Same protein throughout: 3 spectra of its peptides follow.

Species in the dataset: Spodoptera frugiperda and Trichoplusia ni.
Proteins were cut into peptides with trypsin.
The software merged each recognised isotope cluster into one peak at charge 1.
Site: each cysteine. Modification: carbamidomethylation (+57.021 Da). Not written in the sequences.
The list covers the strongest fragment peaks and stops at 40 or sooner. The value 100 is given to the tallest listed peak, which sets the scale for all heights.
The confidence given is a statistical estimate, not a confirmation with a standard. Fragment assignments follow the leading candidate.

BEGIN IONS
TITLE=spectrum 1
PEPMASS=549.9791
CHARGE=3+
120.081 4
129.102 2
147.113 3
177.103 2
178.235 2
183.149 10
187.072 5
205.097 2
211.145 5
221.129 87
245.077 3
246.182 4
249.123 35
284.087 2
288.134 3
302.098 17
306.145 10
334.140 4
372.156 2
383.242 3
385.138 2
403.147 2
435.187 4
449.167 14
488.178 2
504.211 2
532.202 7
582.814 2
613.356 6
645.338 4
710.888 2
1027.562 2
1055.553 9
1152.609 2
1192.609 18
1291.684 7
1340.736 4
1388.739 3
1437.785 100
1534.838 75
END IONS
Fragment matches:
y1-H2O	129.102
y1	147.113
a2	183.149
b2	211.145
y2	246.182
y3	383.242
y10 2+	613.356
y12-NH3 2+	710.888
a9	1027.562
b9	1055.553
b10	1152.609
y11	1340.736
y12	1437.785
y13	1534.838
What it could be:
- LPPDYAIREPIHVK (prob. 99%)

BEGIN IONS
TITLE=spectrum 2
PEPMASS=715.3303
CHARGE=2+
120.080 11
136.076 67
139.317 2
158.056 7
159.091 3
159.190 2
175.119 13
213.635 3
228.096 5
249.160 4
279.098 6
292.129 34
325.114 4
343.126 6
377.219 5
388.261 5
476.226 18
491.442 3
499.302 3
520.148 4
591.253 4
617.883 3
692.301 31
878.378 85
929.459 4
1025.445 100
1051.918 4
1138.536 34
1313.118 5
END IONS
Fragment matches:
imm. F	120.080
imm. Y	136.076
imm. W	159.091
y1	175.119
b3	292.129
y3	476.226
y4	591.253
y5	692.301
y6	878.378
y7	1025.445
y8	1138.536
What it could be:
- AGYLFWTDWDR (prob. 99%)

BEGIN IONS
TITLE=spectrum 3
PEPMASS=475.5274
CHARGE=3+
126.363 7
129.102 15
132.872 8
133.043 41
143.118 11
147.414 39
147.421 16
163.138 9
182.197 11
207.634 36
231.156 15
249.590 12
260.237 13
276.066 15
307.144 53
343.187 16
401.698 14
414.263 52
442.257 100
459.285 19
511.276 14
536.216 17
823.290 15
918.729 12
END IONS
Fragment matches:
y1-H2O	129.102
imm. C(cam)	133.043
internal-CD	276.066
y2	307.144
b2	343.187
a3	414.263
b3	442.257
y4	536.216
y7	823.290
What it could be:
- RWVCDGDNDCK (prob. 99%)

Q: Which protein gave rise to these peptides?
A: Sortilin-related receptor (LOC113495973, A0A7E5VR08, Trichoplusia ni).